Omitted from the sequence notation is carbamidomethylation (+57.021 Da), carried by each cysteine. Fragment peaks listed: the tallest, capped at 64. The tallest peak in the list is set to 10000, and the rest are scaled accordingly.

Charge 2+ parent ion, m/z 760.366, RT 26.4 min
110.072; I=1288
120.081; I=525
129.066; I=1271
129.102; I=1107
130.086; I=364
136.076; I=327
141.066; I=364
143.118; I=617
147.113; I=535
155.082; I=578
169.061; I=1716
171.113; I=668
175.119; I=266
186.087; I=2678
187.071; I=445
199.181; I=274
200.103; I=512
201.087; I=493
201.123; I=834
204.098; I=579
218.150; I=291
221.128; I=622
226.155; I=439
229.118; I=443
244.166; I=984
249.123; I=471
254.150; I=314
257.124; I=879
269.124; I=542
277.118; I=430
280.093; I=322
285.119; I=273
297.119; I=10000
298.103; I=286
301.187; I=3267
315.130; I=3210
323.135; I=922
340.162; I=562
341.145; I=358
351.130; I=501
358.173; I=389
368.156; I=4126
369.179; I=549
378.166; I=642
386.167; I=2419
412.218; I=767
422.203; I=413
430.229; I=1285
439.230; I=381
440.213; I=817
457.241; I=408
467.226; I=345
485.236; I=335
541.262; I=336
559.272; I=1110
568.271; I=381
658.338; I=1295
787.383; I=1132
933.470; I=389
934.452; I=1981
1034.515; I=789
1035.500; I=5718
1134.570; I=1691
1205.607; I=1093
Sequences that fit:
- EGQAVTFEVEQ[Deamidated]GPK - firm, 99%
Chemical formula: C66H102N16O25 | Matched intensity: 82% | Backbone bonds with an ion: 12 of 13 | Protein match: Cold shock-like protein (VSAL_II0614, B6ERN5) | Position in protein: 46-59 | Protein's organism: Aliivibrio salmonicida | Residues the ladder does not order: E1-G2
Assignments:
ion	m/z
F immonium	120.081
y1-H2O+	129.102
y1-NH3+	130.086
int AV-CO	143.118
y1+	147.113
int GP	155.082
b2-H2O+	169.061
int AV	171.113
int GQ	186.087
b2+	187.071
int QA	200.103
int VT	201.123
int TF-CO	221.128
y2-H2O+	226.155
int EV	229.118
y2+	244.166
int TF	249.123
int GQA	257.124
int FE	277.118
b3-H2O+	297.119
b3-NH3+	298.103
y3+	301.187
b3+	315.130
a4+	358.173
b4-H2O+	368.156
int TFE	378.166
b4+	386.167
y4-H2O+	412.218
y4+	430.229
a5+	457.241
b5-H2O+	467.226
b5+	485.236
y5-H2O+	541.262
y5+	559.272
b6-H2O+	568.271
y6+	658.338
y7+	787.383
y8+	934.452
y9+	1035.500
y10+	1134.570
y11+	1205.607

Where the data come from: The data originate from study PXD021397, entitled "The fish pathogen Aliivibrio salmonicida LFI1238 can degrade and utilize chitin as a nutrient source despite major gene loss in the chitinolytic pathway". Organism: Aliivibrio salmonicida LFI1238. Recorded for this sample: strain: LFI1238; medium: minimal medium with 1% beta-chitin as sole carbon source; time: mid-exponential phase. The sample was digested using trypsin. Instrument and fragmentation method: Q Exactive, HCD.